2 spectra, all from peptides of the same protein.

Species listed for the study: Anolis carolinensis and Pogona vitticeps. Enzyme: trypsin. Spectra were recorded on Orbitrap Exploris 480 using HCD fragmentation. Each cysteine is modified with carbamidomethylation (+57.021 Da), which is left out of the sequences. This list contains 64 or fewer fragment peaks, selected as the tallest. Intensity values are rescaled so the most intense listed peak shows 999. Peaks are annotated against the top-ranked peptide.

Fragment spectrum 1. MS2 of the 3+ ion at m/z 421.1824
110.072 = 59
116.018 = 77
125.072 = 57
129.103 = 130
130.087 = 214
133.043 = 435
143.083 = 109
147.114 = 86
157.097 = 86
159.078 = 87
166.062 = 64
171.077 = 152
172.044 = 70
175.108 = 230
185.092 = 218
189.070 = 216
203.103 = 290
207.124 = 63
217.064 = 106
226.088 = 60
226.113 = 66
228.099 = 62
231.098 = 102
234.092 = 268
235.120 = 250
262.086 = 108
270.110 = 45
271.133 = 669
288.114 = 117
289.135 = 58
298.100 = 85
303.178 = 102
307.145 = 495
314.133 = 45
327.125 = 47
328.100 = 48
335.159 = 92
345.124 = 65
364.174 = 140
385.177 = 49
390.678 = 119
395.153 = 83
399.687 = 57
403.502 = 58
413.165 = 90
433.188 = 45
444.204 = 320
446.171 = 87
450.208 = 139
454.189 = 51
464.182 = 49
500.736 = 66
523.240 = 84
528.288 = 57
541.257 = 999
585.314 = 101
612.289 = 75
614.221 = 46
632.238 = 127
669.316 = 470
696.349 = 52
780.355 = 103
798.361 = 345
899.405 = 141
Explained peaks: 147.114 (y1), 307.145 (y2), 444.204 (y3), 541.257 (y4), 271.133 (y4^2+), 612.289 (y5), 669.316 (y6), 335.159 (y6^2+), 798.361 (y7), 399.687 (y7^2+), 899.405 (y8), 450.208 (y8^2+), 500.736 (y9^2+), 262.086 (b2), 464.182 (b4), 129.103 (y1-H2O), 130.087 (y1-NH3), 289.135 (y2-H2O), 780.355 (y7-H2O), 390.678 (y7-H2O^2+), 345.124 (b3-H2O), 446.171 (b4-H2O), 632.238 (b6-H2O), 133.043 (a1), 234.092 (a2), 175.108 (int. TT-CO), 185.092 (int. TT-H2O), 203.103 (int. TT), 207.124 (int. PH-CO), 231.098 (int. TE), 235.120 (int. PH), 298.100 (int. HC), 395.153 (int. PHC), 110.072 (imm(H))
Possible peptides:
* CTTTEGAPHCK 99%

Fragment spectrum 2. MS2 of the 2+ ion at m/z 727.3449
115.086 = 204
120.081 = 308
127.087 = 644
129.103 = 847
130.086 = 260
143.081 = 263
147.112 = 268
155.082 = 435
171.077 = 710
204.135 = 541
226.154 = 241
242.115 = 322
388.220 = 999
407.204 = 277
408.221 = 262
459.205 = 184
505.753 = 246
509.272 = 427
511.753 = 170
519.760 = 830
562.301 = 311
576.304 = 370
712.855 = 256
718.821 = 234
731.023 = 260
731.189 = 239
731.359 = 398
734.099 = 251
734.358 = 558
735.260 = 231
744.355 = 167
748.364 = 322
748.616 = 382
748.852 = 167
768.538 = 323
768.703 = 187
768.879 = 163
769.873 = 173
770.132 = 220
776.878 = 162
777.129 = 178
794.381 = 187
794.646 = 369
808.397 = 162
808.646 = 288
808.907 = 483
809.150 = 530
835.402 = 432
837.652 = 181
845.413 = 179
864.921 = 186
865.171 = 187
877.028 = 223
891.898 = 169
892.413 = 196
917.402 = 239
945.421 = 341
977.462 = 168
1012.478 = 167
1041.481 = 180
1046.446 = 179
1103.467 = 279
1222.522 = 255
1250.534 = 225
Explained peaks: 147.112 (y1), 204.135 (y2), 408.221 (y4), 509.272 (y5), 735.260 (b6), 1046.446 (b9), 1103.467 (b10), 1250.534 (b11), 129.103 (y1-H2O), 130.086 (y1-NH3), 718.821 (precursor-NH3^2+), 120.081 (imm(F))
Possible peptides:
* CSGCRNPITGFGK 99%

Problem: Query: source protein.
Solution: Four and a half LIM domains protein 1 (FHL1, A0A6J0V5X6, Pogona vitticeps).

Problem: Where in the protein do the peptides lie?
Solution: CTTTEGAPHCK (109-119), CSGCRNPITGFGK (238-250).

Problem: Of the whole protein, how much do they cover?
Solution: Out of 297 residues, 24; that is 8%.